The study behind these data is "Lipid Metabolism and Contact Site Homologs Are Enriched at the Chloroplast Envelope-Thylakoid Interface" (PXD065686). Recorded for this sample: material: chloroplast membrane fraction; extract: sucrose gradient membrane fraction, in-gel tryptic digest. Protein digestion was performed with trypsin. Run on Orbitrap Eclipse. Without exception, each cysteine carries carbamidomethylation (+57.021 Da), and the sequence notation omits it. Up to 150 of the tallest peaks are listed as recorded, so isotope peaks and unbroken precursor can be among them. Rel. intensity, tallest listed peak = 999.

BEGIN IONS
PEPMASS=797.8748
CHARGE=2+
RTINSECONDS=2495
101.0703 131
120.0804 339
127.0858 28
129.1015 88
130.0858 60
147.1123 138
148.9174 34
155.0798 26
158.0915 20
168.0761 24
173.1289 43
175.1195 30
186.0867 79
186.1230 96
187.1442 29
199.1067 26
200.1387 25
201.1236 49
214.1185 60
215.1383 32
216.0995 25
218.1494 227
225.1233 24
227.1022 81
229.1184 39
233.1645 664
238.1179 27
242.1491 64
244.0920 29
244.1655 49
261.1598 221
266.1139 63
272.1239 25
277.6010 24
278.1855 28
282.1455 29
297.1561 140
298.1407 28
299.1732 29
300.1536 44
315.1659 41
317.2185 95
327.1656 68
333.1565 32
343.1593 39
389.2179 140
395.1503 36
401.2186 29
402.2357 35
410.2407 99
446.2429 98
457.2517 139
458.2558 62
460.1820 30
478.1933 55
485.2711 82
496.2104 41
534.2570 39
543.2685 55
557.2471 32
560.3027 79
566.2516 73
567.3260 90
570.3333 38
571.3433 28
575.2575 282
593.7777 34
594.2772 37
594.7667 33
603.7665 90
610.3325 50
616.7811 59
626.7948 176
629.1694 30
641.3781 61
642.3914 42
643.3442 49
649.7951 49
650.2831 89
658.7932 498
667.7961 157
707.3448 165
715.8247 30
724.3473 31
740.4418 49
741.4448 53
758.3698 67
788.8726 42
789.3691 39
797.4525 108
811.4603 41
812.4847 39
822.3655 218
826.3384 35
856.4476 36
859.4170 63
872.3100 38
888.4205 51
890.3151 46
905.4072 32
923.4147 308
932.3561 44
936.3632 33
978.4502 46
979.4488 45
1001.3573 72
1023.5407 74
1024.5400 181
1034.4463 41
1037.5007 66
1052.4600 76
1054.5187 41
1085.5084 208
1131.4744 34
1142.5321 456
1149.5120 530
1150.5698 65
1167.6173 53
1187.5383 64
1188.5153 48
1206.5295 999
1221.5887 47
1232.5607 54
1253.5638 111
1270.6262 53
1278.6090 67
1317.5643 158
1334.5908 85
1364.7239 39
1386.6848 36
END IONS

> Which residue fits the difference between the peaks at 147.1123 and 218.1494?
Between the peaks lies a gap of 71.0371, matching alanine (A), for which the residue mass is 71.0371.

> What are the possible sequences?
FLQGPETDM(+15.99)NEVAK
Posterior probability: 99%

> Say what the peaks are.
immonium Q 101.0703; immonium F 120.0804; internal GP-CO 127.0858; y1-H2O 129.1015; y1-NH3 130.0858; y1 147.1123; internal GP 155.0798; internal QG-CO 158.0915; internal QG 186.0867; internal PE-CO 199.1067; y2-H2O 200.1387; y2-NH3 201.1236; internal NE-CO 216.0995; y2 218.1494; internal PE 227.1022; internal EV 229.1184; a2 233.1645; internal LQ 242.1491; internal NE 244.0920; b2 261.1598; internal EVA-H2O 282.1455; internal LQG 299.1732; internal EVA 300.1536; y3 317.2185; internal NEV 343.1593; b3 389.2179; b4 446.2429; y5 560.3027; y10-H2O 2+ 566.2516; y10 2+ 575.2575; y11-H2O 2+ 594.7667; y11 2+ 603.7665; y6-CH4SO 643.3442; y12-H2O 2+ 658.7932; y12 2+ 667.7961; y6 707.3448; y13-NH3 2+ 715.8247; y13 2+ 724.3473; y7-CH4SO 758.3698; precursor-H2O 2+ 788.8726; precursor-H2O 2+ 13C 789.3691; y7 822.3655; y8-CH4SO 859.4170; y8-H2O 905.4072; y8 923.4147; y9-H2O 1034.4463; y9 1052.4600; y10-CH4SO 1085.5084; b10-H2O 1131.4744; y11-CH4SO 1142.5321; y10 1149.5120; y11-H2O 1188.5153; y11 1206.5295; y12-NH3 1317.5643; y12 1334.5908

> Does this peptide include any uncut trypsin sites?
There are none.

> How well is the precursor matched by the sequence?
The calculated m/z comes out at 797.8745, for an error of +0.4 ppm.

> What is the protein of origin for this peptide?
non-specific serine/threonine protein kinase (KIW84_043319, A0A9D4XEW3, Pisum sativum), residues 160 to 173.

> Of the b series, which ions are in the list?
b2, b3 and b4.